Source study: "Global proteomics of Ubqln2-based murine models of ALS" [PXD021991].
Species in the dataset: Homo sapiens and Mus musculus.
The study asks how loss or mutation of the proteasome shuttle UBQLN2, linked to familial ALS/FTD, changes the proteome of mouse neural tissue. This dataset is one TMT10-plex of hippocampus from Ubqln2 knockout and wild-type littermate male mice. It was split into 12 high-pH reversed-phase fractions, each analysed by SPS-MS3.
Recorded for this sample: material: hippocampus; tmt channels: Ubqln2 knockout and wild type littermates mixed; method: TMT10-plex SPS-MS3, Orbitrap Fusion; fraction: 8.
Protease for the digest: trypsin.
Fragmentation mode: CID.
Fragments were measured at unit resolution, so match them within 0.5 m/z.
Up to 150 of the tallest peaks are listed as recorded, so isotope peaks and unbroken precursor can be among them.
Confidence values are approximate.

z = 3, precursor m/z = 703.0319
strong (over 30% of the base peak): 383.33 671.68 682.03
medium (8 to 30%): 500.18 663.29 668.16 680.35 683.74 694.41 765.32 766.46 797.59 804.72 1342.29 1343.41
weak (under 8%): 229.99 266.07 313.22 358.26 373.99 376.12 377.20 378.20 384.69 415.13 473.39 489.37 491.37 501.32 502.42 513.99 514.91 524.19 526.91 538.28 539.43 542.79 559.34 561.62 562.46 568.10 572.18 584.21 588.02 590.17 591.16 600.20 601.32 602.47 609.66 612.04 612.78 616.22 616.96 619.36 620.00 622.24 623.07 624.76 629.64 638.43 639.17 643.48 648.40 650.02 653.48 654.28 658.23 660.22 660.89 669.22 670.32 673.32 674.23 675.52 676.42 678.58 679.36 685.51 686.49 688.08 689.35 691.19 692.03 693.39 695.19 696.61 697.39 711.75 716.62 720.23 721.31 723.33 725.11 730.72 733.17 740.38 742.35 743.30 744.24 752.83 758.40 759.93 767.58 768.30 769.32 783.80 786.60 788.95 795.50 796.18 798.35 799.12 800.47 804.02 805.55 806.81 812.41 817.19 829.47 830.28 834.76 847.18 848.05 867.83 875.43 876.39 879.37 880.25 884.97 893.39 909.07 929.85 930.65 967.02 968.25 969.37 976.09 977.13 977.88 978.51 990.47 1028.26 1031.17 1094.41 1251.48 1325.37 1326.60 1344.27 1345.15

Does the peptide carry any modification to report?
Yes, report acetylation on the N-terminus and a TMT 6/10/11-plex tag on K10.

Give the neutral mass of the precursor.
From (m/z − 1.00728) × 3 we get 2106.074 Da.

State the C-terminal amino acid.
It is arginine (R).

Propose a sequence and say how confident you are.
1) (ac)-SNNGVDIQDK(tmt)PPAPPMR (prob. 99%)

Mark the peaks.
671.68 b10 2+; 383.33 y7 2+; 765.32 y7; 797.59 y12 2+; 500.18 y4; 663.29 b10-NH3 2+ or b10-H2O 2+; 683.74 y10 2+; 668.16 y6; 804.72 b13 2+; 875.43 y14 2+; 742.35 b7; 501.32 y4 iso1; 619.36 y9 2+; 415.13 b4; 743.30 b7 iso1; 669.22 y6 iso1

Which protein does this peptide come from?
Serine/threonine-protein kinase PAK 1 (Pak1, O88643, Mus musculus), residues 2 to 18.

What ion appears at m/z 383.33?
m/z 383.33 represents y7 2+, namely the last 7 residues (PPAPPMR), charge 2+.

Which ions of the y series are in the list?
y4, y6, y7, y9, y10, y12 and y14.